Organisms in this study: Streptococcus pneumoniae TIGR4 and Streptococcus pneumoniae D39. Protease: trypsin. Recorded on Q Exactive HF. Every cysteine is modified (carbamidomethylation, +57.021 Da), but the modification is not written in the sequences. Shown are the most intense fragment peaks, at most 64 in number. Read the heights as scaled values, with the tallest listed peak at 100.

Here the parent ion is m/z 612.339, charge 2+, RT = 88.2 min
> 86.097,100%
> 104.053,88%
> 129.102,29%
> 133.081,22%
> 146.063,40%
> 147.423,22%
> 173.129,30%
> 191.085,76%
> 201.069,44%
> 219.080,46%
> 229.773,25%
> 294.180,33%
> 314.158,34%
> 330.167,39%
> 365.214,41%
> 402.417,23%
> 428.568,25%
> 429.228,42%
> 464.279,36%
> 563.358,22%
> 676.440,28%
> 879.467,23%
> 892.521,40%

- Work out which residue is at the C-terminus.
  Lysine, K.

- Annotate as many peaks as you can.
  y2 +FK 294.18
y3 +A 365.21
y4 +V 464.28
y5 +V 563.36
y6 +L 676.44
y8 +SE 892.52
b2 +MS 219.08
y1-H2O 129.10
b2-H2O 201.07
b3-H2O 314.16
a2 191.09
internal-LSE 330.17
immonium L/I 86.10
immonium M 104.05

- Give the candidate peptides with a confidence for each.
  MSLSELVVAFK
P(correct): 99%

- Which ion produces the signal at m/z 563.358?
  m/z 563.358 is assigned as y5, that is, the last 5 residues (VVAFK), charge 1+.

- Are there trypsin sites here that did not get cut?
  No missed sites.